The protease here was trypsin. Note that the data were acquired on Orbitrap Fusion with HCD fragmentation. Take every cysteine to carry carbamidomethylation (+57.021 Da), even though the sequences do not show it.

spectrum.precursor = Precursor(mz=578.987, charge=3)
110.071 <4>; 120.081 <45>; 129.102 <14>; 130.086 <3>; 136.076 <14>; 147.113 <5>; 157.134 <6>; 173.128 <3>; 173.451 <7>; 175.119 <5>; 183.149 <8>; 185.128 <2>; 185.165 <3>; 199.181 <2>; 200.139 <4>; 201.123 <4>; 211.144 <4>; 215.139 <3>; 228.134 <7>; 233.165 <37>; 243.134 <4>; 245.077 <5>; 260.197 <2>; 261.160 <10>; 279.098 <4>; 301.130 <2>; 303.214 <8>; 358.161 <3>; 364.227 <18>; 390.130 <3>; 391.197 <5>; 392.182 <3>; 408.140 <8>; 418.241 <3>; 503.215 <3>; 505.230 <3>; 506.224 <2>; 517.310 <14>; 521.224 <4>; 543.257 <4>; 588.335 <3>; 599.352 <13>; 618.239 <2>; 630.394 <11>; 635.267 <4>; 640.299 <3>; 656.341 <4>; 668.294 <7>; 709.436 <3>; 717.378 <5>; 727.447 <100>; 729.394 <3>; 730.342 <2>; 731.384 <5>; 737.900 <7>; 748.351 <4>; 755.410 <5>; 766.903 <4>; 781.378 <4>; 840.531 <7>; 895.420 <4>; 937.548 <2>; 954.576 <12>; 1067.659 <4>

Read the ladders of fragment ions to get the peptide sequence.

The precursor appears at m/z 578.987 with charge 3+; its neutral mass is 1733.939 Da.

Take water plus a proton (19.018) as the start and read the y series from the C-terminus:
y1 147.113: +128.095 = K
y2 303.214: +156.101 = R
y3 418.241: +115.027 = D
y4 517.310: +99.069 = V
y5 630.394: +113.084 = L/I
y6 727.447: +97.053 = P
y7 840.531: +113.084 = L/I
y8 954.576: +114.045 = N
y9 1067.659: +113.083 = L/I
Delta mass, final y ion to intact peptide (MH+): 667.29 = a gap, not read here

The b ladder begins at 1.007 (a proton) and is read from the N-terminus:
b2 261.160: +260.153 = a gap (could be F + L/I, in either order)
b4 505.230: +244.070 = a gap (could be D + E, or M(+15.99) + P, in either order)
b5 668.294: +163.064 = Y
b6 781.378: +113.084 = L/I
b7 895.420: +114.042 = N

Putting the steps together: [gap 260.153][gap 244.070]YLNLPLVDRK. This is not a full sequence. Leu and Ile weigh the same, so both are written L.

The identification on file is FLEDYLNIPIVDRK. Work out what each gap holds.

260.153 Da is FL, whose residues add up to 260.152.
244.070 Da is ED, whose residues add up to 244.070.
Calculated mass 1733.935 Da; observed 1733.939 Da.

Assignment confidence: high, 99%
Explained peaks: 120.081 = immonium F, 129.102 = y1-H2O, 130.086 = y1-NH3, 136.076 = immonium Y, 147.113 = y1, 183.149 = internal IP-CO, 200.139 = internal LN-CO, 211.144 = internal IP, 215.139 = internal LE-CO, 228.134 = internal LN, 233.165 = a2, 243.134 = internal LE, 245.077 = internal ED, 261.160 = b2, 279.098 = internal DY, 303.214 = y2, 358.161 = internal LED, 364.227 = y6++, 390.130 = internal EDY-H2O, 391.197 = internal YLN, 392.182 = internal DYL, 408.140 = internal EDY, 418.241 = y3, 505.230 = b4, 506.224 = internal DYLN, 517.310 = y4, 521.224 = internal LEDY, 630.394 = y5, 640.299 = a5, 668.294 = b5, 709.436 = y6-H2O, 727.447 = y6, 729.394 = y12-NH3++, 737.900 = y12++, 781.378 = b6, 840.531 = y7, 895.420 = b7, 937.548 = y8-NH3, 954.576 = y8, 1067.659 = y9